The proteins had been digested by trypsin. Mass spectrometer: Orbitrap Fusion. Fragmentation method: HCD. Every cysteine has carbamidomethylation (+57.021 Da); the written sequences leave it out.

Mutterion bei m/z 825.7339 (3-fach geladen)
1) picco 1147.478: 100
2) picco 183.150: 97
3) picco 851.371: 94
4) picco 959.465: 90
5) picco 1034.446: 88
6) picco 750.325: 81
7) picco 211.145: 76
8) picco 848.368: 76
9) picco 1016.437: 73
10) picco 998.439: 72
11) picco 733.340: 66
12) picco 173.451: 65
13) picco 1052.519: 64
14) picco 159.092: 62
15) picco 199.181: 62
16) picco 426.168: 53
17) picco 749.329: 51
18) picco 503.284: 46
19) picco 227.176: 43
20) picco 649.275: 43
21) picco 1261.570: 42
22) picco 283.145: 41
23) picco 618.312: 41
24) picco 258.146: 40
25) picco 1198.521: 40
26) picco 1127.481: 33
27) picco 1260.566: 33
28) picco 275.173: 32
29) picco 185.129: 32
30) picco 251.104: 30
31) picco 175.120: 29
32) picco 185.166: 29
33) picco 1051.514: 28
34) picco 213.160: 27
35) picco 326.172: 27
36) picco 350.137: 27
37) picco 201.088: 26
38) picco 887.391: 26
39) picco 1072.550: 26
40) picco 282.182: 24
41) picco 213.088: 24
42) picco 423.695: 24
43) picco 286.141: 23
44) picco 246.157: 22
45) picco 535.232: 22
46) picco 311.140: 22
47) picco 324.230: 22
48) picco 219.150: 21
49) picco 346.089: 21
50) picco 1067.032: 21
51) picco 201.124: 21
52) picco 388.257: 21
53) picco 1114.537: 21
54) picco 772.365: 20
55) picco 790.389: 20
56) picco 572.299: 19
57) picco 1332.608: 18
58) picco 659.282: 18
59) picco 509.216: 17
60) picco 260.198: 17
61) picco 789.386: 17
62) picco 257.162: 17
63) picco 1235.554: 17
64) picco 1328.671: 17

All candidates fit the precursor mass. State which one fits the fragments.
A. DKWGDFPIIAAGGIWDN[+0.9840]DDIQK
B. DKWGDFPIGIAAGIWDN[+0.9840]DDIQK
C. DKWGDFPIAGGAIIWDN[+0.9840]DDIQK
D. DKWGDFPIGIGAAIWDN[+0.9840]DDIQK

It is A, DKWGDFPIIAAGGIWDN[+0.9840]DDIQK. Matched fragment ions of the b and y series: 15 for A, 11 for B, 11 for C and 11 for D.

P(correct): 0.98
Fragment matches: b8 959.465, y8 1034.446, y7 848.368, y8-H2O 1016.437, y6 733.340, imm W 159.092, b6 749.329, y4 503.284, y11 1261.570, y5 618.312, y2-NH3 258.146, y2 275.173, b9 1072.550, b7^2 423.695, PII internal 324.230, DN[+0.9840]D internal 346.089, y3 388.257, b10^2 572.299, y12 1332.608, y8-NH3^2 509.216, y2-H2O 257.162, b13 1328.671